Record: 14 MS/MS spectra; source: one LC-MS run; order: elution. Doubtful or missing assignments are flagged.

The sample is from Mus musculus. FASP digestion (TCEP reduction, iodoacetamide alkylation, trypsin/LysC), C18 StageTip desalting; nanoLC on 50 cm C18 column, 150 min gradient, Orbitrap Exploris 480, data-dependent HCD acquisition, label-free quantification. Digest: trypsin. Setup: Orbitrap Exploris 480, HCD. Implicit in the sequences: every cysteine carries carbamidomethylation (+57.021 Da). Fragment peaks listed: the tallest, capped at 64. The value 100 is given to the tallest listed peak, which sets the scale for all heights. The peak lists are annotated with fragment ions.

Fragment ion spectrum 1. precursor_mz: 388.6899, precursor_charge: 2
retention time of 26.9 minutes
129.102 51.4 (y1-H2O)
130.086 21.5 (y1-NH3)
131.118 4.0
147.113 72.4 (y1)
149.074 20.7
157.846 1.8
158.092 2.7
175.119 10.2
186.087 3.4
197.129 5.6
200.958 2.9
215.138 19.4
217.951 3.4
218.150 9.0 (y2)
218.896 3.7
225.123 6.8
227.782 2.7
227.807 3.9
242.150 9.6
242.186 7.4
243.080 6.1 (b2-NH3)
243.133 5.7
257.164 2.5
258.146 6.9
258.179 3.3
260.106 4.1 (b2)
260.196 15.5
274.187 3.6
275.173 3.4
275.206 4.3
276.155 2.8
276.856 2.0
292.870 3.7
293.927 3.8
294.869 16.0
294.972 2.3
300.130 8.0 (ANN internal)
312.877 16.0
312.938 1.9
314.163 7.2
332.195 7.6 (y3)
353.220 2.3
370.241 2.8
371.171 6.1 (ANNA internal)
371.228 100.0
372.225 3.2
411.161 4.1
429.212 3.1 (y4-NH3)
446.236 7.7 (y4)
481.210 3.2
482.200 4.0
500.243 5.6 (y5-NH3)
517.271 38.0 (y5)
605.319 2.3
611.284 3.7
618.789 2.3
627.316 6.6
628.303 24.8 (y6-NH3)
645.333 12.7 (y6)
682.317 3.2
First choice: MQANNAK
Probability: 99%
Explained intensity: 45%
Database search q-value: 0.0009

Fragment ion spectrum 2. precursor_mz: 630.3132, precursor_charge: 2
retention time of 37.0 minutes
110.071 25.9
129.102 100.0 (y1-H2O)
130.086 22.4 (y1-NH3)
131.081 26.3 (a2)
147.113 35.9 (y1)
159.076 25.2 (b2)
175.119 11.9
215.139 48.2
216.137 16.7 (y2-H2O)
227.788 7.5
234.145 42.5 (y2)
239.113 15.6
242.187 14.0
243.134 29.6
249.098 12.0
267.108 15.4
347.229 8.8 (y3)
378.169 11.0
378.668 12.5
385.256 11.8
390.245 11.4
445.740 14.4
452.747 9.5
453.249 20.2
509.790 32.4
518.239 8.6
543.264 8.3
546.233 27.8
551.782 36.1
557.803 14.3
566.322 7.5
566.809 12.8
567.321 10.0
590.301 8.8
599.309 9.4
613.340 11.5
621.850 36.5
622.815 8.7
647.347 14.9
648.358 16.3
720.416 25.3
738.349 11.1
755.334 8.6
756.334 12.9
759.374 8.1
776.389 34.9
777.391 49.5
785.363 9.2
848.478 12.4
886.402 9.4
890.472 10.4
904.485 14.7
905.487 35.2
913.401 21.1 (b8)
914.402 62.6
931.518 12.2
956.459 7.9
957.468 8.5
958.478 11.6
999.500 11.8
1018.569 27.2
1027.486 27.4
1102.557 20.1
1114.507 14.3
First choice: SAPDRQEEISK
Probability: 90%
Explained intensity: 23%
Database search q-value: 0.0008

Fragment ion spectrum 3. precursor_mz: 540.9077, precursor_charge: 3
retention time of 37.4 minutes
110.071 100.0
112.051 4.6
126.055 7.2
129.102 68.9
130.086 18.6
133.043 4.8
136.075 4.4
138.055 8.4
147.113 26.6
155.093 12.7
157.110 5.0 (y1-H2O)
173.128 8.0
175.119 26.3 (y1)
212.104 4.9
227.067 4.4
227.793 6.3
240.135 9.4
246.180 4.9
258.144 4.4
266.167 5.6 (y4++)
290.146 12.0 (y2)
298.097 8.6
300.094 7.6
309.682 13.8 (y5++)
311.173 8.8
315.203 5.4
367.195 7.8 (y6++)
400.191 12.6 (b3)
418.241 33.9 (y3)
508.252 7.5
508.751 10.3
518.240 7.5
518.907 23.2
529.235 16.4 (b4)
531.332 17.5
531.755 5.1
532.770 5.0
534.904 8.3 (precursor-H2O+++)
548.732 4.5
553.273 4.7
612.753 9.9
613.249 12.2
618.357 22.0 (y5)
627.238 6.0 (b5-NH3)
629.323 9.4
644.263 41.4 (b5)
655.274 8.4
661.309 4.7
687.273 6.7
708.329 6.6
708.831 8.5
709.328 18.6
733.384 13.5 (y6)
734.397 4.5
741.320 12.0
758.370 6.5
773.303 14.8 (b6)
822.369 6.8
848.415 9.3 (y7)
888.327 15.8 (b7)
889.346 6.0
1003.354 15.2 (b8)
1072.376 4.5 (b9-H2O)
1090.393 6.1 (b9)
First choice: RQDEDEDDSLKDR
Probability: 99%
Explained intensity: 35%
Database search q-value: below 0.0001

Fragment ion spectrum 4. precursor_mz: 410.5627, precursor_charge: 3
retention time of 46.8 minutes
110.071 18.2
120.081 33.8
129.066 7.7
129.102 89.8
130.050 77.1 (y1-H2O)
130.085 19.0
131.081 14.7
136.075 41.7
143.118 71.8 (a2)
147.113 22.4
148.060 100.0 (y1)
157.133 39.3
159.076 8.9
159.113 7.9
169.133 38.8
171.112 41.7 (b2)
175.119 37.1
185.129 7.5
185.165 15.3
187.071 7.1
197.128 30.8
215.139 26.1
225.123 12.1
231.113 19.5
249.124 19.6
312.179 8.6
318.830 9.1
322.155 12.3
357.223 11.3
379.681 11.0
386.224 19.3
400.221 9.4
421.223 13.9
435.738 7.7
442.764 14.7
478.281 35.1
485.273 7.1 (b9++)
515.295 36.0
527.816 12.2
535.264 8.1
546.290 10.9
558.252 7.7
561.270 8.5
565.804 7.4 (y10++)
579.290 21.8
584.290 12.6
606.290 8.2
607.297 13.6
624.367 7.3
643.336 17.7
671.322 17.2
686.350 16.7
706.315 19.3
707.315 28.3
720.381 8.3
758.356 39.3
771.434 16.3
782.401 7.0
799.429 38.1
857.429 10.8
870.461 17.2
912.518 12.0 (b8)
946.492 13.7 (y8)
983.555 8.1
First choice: VAIKDKQEGIE
Probability: 99%
Explained intensity: 24%
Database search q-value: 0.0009

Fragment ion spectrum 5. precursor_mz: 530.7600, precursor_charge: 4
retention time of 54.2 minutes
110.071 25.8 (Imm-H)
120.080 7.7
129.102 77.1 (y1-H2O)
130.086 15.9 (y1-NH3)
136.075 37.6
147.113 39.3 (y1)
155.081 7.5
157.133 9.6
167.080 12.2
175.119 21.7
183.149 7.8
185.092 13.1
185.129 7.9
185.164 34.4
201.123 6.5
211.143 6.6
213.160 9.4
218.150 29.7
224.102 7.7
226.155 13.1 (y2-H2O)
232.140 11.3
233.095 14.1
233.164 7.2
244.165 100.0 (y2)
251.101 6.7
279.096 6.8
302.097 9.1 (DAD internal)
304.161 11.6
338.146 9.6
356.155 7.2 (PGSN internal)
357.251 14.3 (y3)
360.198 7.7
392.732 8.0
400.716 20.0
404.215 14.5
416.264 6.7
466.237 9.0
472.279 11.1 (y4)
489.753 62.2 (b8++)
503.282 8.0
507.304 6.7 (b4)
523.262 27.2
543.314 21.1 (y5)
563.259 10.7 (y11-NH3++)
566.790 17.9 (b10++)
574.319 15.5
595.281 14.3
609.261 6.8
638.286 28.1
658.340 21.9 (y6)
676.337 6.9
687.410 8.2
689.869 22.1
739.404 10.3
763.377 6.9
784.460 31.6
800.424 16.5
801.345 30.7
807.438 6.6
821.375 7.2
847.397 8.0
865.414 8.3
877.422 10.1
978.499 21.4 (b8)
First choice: IKQHLENDPGSNEDADIPK
Probability: 99%
Explained intensity: 43%
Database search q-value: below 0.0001
Looks chimeric with: IVKEAHEPLAVADAK [z=3] - b2 = 213.16 | y2 = 218.15 | y4 = 404.22 | y5 = 503.28 | y6 = 574.32 | y8 = 784.46 | b7 = 807.44

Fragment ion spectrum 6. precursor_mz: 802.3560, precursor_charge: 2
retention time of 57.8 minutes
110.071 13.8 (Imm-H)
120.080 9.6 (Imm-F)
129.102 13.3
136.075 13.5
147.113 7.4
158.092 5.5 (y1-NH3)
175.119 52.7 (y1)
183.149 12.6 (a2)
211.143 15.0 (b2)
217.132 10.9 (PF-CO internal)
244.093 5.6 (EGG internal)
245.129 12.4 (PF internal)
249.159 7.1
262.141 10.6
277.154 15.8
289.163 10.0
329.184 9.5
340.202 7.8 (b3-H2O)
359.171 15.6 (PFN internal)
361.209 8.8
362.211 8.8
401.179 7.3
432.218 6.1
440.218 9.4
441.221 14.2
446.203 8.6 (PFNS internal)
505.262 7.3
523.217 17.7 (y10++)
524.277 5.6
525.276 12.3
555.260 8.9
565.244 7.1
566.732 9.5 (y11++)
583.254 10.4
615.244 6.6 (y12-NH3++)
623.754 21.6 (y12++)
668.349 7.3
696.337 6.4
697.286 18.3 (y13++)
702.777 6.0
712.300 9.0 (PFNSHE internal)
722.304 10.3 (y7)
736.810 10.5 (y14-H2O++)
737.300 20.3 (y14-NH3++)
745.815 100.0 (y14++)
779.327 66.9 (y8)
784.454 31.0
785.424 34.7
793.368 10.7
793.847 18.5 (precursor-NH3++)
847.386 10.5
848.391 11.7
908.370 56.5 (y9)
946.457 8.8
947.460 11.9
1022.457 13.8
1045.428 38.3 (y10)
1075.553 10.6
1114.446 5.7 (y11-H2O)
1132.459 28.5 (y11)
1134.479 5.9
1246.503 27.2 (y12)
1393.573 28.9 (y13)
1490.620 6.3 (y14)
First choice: IPFNSHEGGCGAAMR
Probability: 99%
Explained intensity: 65%
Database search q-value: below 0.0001

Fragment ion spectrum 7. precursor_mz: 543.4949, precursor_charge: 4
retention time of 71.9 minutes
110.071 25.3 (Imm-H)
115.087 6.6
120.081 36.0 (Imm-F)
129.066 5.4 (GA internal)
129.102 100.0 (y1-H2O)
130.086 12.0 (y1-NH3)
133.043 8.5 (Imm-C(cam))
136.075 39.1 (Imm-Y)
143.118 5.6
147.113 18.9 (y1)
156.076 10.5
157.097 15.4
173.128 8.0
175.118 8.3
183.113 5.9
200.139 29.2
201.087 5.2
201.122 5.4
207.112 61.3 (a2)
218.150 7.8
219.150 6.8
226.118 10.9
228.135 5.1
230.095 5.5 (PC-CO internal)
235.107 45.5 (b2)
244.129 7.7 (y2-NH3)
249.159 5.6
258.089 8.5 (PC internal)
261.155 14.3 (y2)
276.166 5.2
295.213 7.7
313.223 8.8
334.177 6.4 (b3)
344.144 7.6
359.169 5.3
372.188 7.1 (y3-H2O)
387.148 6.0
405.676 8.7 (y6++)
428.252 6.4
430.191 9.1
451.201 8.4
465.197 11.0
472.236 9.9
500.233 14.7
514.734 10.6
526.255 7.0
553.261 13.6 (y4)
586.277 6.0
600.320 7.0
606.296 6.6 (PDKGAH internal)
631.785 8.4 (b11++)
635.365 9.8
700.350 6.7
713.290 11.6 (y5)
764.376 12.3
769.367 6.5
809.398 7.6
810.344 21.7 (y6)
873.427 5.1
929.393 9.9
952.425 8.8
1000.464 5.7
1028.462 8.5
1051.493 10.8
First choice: SFVPDKGAHYCVPCYENK
Probability: 90%
Explained intensity: 57%
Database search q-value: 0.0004

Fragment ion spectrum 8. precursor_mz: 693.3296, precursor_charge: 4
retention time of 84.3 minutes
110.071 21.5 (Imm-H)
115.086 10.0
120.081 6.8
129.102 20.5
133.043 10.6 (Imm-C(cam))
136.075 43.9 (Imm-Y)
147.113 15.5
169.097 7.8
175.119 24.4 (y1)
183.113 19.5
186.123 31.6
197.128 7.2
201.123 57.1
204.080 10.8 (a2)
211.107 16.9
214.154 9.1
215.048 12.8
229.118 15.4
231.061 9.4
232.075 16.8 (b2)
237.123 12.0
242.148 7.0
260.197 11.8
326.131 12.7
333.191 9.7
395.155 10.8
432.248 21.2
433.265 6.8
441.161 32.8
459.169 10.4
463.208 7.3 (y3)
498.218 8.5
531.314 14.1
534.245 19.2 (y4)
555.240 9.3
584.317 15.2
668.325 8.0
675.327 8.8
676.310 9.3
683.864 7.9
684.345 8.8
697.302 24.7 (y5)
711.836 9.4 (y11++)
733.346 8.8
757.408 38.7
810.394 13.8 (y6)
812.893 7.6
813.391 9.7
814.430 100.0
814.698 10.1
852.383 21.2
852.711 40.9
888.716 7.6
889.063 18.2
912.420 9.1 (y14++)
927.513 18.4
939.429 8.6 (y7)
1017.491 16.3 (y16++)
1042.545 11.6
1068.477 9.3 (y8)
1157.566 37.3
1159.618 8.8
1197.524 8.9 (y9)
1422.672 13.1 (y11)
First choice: ACQLTYPLHTYPKEEELYACQR
Probability: 99%
Explained intensity: 25%
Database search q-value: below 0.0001

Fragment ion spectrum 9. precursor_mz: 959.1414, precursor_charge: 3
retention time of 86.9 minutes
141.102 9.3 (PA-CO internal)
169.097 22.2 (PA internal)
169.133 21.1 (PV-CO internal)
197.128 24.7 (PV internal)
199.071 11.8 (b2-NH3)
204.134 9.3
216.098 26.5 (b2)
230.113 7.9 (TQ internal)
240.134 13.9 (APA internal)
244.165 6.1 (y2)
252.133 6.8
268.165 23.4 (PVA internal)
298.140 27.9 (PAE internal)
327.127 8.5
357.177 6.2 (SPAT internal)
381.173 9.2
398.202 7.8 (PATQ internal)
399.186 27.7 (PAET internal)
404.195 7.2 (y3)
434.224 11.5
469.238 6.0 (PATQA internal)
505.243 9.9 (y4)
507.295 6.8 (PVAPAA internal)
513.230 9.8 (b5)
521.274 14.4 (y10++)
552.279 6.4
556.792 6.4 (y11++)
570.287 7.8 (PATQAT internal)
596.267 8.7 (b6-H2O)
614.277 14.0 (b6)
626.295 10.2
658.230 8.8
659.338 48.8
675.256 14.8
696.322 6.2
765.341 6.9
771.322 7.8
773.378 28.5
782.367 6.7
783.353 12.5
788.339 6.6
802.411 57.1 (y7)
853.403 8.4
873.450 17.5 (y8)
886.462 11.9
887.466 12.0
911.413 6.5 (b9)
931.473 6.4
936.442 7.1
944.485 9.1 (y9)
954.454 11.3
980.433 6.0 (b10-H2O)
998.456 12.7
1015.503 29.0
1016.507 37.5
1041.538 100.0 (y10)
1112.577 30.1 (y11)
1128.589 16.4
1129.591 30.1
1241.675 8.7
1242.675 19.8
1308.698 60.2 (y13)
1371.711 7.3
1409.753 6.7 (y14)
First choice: SQPAETPEASPATQATPVAPAAPSITCPK
Probability: 98%
Explained intensity: 59%
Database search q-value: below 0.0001
Looks chimeric with: DTQSNELIEINPQTEGK [z=2] - y2 = 204.13 | y4 = 434.22 | y6 = 659.34 | b6 = 675.26 | y7 = 773.38 | b7 = 788.34 | y8 = 886.46 | y9 = 1015.50 | y10 = 1128.59 | y11 = 1241.68

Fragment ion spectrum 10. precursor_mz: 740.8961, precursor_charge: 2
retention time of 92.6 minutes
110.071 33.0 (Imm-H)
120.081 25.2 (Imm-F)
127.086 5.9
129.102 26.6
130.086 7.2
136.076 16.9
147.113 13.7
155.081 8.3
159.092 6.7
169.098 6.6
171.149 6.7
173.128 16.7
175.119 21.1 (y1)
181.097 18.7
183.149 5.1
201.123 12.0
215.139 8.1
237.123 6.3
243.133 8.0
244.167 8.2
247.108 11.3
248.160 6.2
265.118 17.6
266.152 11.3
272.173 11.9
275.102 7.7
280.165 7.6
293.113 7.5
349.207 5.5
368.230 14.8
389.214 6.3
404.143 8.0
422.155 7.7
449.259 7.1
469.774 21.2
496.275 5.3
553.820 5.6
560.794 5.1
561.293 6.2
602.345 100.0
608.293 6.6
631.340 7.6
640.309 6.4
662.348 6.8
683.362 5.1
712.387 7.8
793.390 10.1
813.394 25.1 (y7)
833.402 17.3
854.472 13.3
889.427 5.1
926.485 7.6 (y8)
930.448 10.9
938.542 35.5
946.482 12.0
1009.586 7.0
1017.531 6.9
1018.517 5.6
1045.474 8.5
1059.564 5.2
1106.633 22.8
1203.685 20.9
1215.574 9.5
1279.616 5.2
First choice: QAELLLPGAEFHR
Probability: 65%
Next best: SLSGCPRATFAGKK via the M+1 peak, 5%
The fragments do not clearly separate these candidates.
Looks chimeric with: EYELLSDELNQK [z=2] - y1 = 147.11 | b2 = 293.11 | y3 = 389.21 | b3 = 422.16 | y5 = 631.34 | y7 = 833.40 | y8 = 946.48 | y9 = 1059.56

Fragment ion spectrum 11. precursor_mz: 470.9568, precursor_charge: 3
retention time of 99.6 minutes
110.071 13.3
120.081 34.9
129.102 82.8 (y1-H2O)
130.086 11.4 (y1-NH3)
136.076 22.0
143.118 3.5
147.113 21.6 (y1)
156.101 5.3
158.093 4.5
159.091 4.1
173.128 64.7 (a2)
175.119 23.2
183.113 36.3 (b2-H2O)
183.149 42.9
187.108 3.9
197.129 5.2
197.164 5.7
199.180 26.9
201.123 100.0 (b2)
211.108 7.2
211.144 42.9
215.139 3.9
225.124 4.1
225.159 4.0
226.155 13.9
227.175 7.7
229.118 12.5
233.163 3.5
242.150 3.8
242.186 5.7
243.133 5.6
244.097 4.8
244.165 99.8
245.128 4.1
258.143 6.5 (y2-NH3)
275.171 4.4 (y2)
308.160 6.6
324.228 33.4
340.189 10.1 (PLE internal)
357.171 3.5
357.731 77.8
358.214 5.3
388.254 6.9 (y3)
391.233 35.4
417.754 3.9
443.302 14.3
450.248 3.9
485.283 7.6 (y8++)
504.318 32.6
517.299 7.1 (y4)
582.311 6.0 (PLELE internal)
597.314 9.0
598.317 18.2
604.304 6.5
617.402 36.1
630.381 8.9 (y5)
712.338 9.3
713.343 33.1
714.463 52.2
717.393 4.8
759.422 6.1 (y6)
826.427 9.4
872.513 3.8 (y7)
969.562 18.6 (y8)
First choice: SLLKPLELELQK
Probability: 99%
Explained intensity: 33%
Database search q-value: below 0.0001

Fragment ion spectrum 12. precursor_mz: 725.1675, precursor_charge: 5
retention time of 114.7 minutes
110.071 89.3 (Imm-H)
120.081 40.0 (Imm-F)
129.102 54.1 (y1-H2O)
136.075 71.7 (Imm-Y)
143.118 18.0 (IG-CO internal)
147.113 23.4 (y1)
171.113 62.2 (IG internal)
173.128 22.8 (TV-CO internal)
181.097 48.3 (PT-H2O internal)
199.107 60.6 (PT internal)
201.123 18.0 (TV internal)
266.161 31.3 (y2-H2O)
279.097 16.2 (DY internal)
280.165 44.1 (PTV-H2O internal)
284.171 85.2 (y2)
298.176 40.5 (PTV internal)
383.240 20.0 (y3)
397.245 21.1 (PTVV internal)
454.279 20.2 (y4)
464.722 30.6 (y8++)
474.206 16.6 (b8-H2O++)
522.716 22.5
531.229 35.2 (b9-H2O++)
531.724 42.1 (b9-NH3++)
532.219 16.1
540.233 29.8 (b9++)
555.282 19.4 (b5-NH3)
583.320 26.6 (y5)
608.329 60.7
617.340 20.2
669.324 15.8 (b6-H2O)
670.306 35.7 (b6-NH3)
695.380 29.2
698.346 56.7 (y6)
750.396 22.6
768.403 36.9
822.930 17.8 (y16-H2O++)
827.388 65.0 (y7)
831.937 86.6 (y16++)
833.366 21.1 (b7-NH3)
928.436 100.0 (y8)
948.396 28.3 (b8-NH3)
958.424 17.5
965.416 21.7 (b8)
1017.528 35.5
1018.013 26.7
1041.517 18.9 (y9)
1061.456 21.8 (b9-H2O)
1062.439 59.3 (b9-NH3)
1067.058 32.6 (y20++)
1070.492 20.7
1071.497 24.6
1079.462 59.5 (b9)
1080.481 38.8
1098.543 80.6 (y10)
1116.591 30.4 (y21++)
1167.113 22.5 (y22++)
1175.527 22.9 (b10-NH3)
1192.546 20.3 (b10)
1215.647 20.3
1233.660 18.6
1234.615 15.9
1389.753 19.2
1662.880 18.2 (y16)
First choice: QDSKLDYDNIPTVVFSHPPIGTVGLTEDEAVHK
Probability: 99%
Explained intensity: 80%
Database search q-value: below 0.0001

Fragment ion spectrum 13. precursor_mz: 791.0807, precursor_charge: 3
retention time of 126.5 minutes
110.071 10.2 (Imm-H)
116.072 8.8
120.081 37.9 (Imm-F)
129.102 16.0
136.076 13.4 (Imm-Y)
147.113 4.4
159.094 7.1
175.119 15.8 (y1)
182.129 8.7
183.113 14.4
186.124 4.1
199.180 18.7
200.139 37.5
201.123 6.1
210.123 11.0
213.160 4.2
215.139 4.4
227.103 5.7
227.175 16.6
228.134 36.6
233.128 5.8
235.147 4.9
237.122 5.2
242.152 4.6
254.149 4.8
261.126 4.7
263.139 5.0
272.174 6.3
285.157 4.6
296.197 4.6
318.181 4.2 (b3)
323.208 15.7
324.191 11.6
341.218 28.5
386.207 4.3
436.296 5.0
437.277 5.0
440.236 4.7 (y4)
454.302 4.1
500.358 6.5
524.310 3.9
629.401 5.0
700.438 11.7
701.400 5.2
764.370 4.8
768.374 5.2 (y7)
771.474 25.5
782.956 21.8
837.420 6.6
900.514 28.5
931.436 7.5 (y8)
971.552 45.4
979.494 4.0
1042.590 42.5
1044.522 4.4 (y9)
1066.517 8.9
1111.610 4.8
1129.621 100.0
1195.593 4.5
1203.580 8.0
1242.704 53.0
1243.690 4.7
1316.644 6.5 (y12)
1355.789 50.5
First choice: FGLALAVAGGVVNSALYNVDAGHR
Probability: 90%
Explained intensity: 12%
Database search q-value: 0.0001
Looks chimeric with: QVLLSAAEAAEVILR [z=2] - b2 = 228.13 | b3 = 341.22 | b4 = 454.30 | y4 = 500.36 | y5 = 629.40 | y6 = 700.44 | y7 = 771.47 | y8 = 900.51 | y9 = 971.55 | y10 = 1042.59 | y11 = 1129.62 | y12 = 1242.70 | y13 = 1355.79

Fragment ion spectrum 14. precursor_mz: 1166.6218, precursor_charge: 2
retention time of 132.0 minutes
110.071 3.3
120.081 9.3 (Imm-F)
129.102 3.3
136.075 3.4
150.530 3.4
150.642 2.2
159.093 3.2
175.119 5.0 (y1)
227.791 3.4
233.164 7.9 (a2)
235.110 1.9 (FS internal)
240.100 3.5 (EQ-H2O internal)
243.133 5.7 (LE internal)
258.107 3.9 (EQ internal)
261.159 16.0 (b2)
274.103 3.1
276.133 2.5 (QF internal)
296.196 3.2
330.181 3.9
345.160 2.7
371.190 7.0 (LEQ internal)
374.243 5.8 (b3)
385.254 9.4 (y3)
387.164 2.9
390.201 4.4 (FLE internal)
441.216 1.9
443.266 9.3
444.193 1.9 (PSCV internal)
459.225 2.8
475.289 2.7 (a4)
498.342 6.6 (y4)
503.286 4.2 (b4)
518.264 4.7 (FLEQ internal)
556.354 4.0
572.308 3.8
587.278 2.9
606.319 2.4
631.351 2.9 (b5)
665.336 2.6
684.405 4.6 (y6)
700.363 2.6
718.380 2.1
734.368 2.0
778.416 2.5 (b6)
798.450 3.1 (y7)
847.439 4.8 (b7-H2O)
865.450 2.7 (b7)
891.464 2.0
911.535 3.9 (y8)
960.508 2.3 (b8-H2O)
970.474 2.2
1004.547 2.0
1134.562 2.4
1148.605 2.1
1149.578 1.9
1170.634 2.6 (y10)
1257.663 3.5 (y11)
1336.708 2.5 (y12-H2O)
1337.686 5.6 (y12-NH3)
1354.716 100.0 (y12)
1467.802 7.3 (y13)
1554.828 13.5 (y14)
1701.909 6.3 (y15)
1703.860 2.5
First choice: LFLEQFSIPSCVLNGELPLR
Probability: 99%
Explained intensity: 75%
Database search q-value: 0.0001